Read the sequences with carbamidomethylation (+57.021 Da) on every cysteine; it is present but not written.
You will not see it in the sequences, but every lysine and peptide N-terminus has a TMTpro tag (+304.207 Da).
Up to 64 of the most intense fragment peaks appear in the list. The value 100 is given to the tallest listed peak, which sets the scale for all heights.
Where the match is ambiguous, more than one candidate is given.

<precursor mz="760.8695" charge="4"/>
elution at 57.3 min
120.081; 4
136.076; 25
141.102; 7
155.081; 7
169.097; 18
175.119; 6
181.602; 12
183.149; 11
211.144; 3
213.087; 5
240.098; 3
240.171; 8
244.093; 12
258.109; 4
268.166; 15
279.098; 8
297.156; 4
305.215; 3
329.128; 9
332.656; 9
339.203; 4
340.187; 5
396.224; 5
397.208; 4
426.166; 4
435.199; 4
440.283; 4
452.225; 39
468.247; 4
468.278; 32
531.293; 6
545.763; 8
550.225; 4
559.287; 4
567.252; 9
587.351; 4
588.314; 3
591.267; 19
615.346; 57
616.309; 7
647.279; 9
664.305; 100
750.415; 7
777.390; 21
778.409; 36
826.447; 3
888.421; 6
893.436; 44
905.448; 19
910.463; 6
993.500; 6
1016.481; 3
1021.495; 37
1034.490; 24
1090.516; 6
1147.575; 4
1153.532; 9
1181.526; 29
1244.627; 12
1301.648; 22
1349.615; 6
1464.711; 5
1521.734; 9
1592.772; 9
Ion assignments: 120.081 = F immonium, 136.076 = Y immonium, 141.102 = int PA-28, 155.081 = int GP, 169.097 = int PA, 175.119 = y1, 183.149 = int PI-28, 211.144 = int PI, 213.087 = int PD, 240.098 = int EQ-18, 244.093 = int DQ, 258.109 = int EQ, 268.166 = int PAV, 279.098 = int YD, 305.215 = tag ion, 329.128 = int CPA, 332.656 = y5^2+, 339.203 = int QLP, 340.187 = int PIE, 396.224 = int PAVAG, 397.208 = int GPIE, 426.166 = int FYD, 435.199 = y3-17, 440.283 = a1, 452.225 = y3, 468.247 = int PIEQ, 468.278 = b1, 550.225 = y4-17, 559.287 = int PAVAGY, 567.252 = y4, 587.351 = a2, 615.346 = b2, 647.279 = y5-17, 664.305 = y5, 750.415 = a3, 777.390 = y6, 778.409 = b3, 888.421 = y7-17, 893.436 = b4, 905.448 = y7, 993.500 = a5, 1016.481 = y8-18, 1021.495 = b5, 1034.490 = y8, 1147.575 = y9, 1153.532 = a6, 1181.526 = b6, 1244.627 = y10, 1301.648 = y11, 1349.615 = b8, 1464.711 = y12, 1521.734 = y13, 1592.772 = y14
Possible sequences:
- YFYDQCPAVAGYGPIEQLPDYNR [secure]
Molecular formula: C133[13C]7H199N31[15N]2O41S | Theoretical neutral mass: 3039.4397 Da | Explained intensity: 90% | Bond coverage: 20 of 22 | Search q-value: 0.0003 | From protein: Cytochrome b-c1 complex subunit 1, mitochondrial (Uqcrc1, Q9CZ13) | Residues: 448-470 | Taxon: Mus musculus | Neutral mass: 3039.449 Da | Stretches of unproven order: P7-A8, Y21-N22

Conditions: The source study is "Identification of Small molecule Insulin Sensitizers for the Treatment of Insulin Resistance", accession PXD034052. Taxon: Mus musculus. Experimental condition: multiplex: pooled TMTpro-16plex channels of mixed experimental conditions. Protein digestion was performed with trypsin. The peptide ions were fragmented by HCD; the mass spectrometer was Orbitrap Eclipse.